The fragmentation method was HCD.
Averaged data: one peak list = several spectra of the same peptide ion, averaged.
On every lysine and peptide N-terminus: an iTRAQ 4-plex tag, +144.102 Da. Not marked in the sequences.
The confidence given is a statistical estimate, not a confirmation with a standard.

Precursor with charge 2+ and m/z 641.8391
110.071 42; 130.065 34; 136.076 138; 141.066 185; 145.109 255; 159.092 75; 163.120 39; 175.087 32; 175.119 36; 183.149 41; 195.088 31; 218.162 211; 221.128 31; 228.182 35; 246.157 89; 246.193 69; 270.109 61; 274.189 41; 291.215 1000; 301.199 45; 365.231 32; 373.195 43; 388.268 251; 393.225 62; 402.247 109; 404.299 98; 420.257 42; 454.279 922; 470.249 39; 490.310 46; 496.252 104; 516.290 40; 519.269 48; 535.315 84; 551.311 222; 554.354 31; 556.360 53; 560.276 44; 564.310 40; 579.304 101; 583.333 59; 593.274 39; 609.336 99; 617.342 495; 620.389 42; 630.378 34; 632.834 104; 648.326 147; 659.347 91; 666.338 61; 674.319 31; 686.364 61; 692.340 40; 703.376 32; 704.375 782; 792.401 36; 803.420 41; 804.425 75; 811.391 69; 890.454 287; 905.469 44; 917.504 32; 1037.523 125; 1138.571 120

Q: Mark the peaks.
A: imm(Y) at 136.076, whole tag at 145.109, imm(W) at 159.092, a1 at 218.162, b1 at 246.157, y1-NH3 at 274.189, y1 at 291.215, a2 at 365.231, b2 at 393.225, y2 at 454.279, y6(2+) at 519.269, a3 at 551.311, b3 at 579.304, y3 at 617.342, precursor-H2O(2+) at 632.834, b4-H2O at 648.326, b4 at 666.338, y4-H2O at 686.364, y4 at 704.375, b5-H2O at 811.391, y5 at 890.454, y6 at 1037.523

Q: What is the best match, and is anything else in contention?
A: TFWSYYK (very high, 99%)

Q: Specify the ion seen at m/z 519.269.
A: m/z: 519.269 | Ion: y6(2+) | Description: the last 6 residues (FWSYYK), charge 2+